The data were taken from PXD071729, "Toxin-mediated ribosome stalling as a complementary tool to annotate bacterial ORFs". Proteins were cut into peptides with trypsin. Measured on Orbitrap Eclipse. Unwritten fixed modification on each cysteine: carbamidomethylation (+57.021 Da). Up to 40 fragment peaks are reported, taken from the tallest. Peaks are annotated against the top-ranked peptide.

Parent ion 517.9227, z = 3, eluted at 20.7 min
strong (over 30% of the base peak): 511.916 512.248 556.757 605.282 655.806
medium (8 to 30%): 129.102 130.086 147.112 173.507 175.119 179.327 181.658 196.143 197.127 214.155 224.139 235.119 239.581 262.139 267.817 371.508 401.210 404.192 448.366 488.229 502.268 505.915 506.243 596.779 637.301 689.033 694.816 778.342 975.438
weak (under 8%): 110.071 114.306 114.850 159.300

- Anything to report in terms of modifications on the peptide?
  None.

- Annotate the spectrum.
  * 512.248 = p-NH3+++
* 605.282 = y10++
* 511.916 = p-H2O+++
* 556.757 = y9++
* 655.806 = y11++
* 262.139 = y2+
* 214.155 = a2+
* 975.438 = y8+
* 694.816 = b12-NH3++
* 235.119 = int(PH)
* 129.102 = y1-H2O+
* 488.229 = y8++
* 637.301 = b11-NH3++
* 130.086 = y1-NH3+
* 147.112 = y1+
* 224.139 = b2-H2O+
* 110.071 = imm(H)

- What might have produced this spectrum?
  QLTPHANRDQEDK, 99%

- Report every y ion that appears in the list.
  y1, y2, y8, y9, y10 and y11.

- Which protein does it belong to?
  Conserved protein (Rv1118c, O06570), residues 156 to 168.

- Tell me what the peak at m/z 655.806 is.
  m/z 655.806 is identified as y11++, representing the last 11 residues (TPHANRDQEDK), charge 2+.